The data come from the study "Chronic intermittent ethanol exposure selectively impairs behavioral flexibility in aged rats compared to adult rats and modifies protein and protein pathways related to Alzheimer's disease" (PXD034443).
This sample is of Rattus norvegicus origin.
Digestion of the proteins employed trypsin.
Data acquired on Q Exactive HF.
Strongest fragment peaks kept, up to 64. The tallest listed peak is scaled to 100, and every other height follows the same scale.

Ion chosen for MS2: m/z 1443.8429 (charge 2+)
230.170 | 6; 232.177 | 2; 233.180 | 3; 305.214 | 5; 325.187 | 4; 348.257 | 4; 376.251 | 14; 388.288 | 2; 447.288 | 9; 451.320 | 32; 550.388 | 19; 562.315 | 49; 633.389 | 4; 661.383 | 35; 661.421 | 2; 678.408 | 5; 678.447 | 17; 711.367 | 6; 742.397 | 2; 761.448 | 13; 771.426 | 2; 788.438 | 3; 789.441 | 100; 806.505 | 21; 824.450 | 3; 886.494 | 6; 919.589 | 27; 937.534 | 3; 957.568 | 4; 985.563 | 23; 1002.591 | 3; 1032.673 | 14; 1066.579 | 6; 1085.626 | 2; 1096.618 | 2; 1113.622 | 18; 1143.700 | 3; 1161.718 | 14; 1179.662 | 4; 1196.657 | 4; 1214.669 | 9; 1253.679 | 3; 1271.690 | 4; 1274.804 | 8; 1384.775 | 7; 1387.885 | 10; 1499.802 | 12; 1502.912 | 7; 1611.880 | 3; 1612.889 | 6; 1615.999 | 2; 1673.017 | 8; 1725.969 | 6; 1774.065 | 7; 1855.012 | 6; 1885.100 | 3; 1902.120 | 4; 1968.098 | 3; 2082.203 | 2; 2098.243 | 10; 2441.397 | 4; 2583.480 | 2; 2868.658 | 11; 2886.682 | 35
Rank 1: (tmtpro)-AADVQPVQTGLDLLEILQQVK(tmtpro) (confidence 0.99)
Mods: a TMTpro tag on the N-terminus and a TMTpro tag on K21 | Molecular formula: C117[13C]14H222N28[15N]4O39 | Monoisotopic mass: 2885.6723 Da | Mass error: -0.4 ppm | Backbone bonds with an ion: 20 of 20 | Taxon: Rattus norvegicus | Order not shown by the fragments: none
Assigned peaks:
- 451.320: y1+
- 550.388: y2+
- 678.447: y3+
- 806.505: y4+
- 919.589: y5+
- 1032.673: y6+
- 1161.718: y7+
- 1274.804: y8+
- 1387.885: y9+
- 1502.912: y10+
- 1615.999: y11+
- 1673.017: y12+
- 1774.065: y13+
- 1902.120: y14+
- 2098.243: y16+
- 376.251: b1+
- 447.288: b2+
- 562.315: b3+
- 661.383: b4+
- 789.441: b5+
- 886.494: b6+
- 985.563: b7+
- 1113.622: b8+
- 1214.669: b9+
- 1271.690: b10+
- 1384.775: b11+
- 1499.802: b12+
- 1612.889: b13+
- 1725.969: b14+
- 1855.012: b15+
- 1968.098: b16+
- 661.421: y3-NH3+
- 1143.700: y7-H2O+
- 1885.100: y14-NH3+
- 771.426: b5-H2O+
- 1196.657: b9-H2O+
- 1253.679: b10-H2O+
- 348.257: a1+
- 633.389: a4+
- 761.448: a5+
- 957.568: a7+
- 1085.626: a8+
- 2886.682: prec+
- 325.187: int VQP
- 305.214: intact tag